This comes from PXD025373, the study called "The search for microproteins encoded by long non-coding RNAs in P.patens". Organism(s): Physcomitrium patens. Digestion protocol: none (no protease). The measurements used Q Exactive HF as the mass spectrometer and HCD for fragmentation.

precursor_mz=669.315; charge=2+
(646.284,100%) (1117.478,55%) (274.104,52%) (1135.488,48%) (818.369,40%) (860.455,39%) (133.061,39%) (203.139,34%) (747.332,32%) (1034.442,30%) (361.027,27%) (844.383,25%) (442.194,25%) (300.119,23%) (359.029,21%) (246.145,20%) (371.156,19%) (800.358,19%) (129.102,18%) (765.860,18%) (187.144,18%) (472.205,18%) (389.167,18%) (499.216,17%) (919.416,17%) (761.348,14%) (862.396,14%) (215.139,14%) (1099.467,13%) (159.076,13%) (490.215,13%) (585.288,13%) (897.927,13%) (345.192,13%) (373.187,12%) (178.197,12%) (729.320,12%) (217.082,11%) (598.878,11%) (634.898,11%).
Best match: TGDPAGFTATDTLA
Confidence: 99%
Alternatives: n/a
PTMs: none
Explained intensity: 61%
Cleavages seen: 11 of 13
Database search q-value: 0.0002
Order not fixed by the main ion series: T1-G2, L13-A14
Peak identities: 646.284 is b7, 1117.478 is b12-H2O, 274.104 is b3, 1135.488 is b12, 818.369 is b9, 203.139 is y2, 747.332 is b8, 1034.442 is b11, 442.194 is b5, 371.156 is b4, 800.358 is b9-H2O, 187.144 is int(TL-CO), 389.167 is int(TATD), 499.216 is b6, 919.416 is b10, 215.139 is int(TL), 159.076 is b2, 373.187 is int(PAGF), 729.320 is b8-H2O, 217.082 is int(TD)